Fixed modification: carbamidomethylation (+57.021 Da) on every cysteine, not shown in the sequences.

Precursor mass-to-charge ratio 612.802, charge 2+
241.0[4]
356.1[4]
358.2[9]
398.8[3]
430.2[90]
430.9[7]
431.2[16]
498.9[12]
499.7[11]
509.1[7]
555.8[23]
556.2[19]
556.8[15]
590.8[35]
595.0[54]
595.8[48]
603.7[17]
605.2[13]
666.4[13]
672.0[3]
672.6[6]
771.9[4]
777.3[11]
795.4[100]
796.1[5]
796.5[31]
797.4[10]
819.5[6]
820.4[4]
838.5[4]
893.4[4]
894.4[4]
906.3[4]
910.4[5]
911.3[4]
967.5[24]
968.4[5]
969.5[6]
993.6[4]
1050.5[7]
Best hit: TRGN[+0.9840]ELFSSGR
Estimated probability: 0.99
Mods: deamidation on N4
Formula: C50H81N17O19
Bond coverage: 7 of 10
Precursor neutral mass: 1223.589 Da
Order not shown by the fragments: T1-R2, L6-F7
Fragment matches:
666.4: y6
795.4: y7
910.4: y8
967.5: y9
430.2: b4
819.5: b7
993.6: b9
1050.5: b10
893.4: y8-17
241.0: b2-17
603.7: precursor-18^2
820.4: b7 13C
968.4: y9 13C

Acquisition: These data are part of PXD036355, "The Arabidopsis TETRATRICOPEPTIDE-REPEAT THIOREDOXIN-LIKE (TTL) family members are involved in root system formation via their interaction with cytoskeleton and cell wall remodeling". Source organism: Arabidopsis thaliana. Experimental condition: material: seedlings (2-week-old); extract: anti-GFP immunoprecipitate. The protease here was trypsin. Tandem mass spectra were obtained on Orbitrap Fusion. The fragment scans are low resolution (about ±0.5 m/z).